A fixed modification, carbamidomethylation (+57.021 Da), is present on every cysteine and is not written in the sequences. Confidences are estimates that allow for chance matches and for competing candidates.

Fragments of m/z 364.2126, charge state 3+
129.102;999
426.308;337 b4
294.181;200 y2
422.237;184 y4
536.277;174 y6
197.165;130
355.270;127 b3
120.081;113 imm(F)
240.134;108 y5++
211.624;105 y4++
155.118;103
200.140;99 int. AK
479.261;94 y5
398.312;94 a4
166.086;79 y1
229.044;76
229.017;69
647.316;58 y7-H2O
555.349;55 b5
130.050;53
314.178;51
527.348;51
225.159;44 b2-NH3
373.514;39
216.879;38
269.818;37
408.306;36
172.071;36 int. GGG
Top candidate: KILAEGGGAKF, probability 0.99
Elemental formula: C50H83N13O14
Monoisotopic mass: 1089.6182 Da
Intensity explained: 53%
Cleavages seen: 7 of 10
Source protein: Elongation factor Tu, mitochondrial (TUFM, P49411)
Taxon: Homo sapiens
Precursor neutral mass: 1089.616 Da
Residues the ladder does not order: K1-L3, G8-A9

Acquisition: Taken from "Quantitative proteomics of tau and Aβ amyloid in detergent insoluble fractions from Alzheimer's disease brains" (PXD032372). The sample was taken from Homo sapiens. Conditions of this sample: material: frontal cortex; clinical group: Alzheimer's disease. Protease: Lys-N. Note that the data were acquired on Orbitrap Eclipse with HCD fragmentation.